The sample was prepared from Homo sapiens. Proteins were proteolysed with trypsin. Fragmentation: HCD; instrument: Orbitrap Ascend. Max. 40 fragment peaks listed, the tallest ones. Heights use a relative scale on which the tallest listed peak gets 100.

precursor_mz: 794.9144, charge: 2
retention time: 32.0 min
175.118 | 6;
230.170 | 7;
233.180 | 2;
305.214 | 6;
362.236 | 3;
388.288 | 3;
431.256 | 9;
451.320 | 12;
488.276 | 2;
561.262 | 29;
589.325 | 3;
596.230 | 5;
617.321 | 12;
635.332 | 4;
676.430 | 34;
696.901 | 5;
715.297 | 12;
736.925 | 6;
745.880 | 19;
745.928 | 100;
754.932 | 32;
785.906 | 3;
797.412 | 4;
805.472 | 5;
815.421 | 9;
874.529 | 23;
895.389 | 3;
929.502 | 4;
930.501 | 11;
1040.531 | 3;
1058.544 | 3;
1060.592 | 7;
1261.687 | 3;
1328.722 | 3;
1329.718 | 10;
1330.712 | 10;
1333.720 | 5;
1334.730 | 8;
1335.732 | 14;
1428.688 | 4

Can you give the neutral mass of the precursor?
The value is 1587.814 Da, the product of (m/z − 1.00728) and 2.

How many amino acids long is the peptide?
Number of residues: 9.

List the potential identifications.
- (tmtpro)-GS(ph)GEPTPQK(tmtpro): 0.99

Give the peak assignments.
305.21 = whole tag, 362.24 = b1, 431.26 = b2-H3PO4, 451.32 = y1, 488.28 = b3-H3PO4, 617.32 = b4-H3PO4, 676.43 = y3, 715.30 = b4, 745.93 = prec-H3PO4^2+, 785.91 = prec-H2O^2+, 815.42 = b6-H3PO4, 874.53 = y5, 895.39 = b6-H2O, 1040.53 = b8-H3PO4, 1060.59 = y7

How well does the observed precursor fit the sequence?
The error is -0.8 ppm, given a calculated m/z of 794.9150.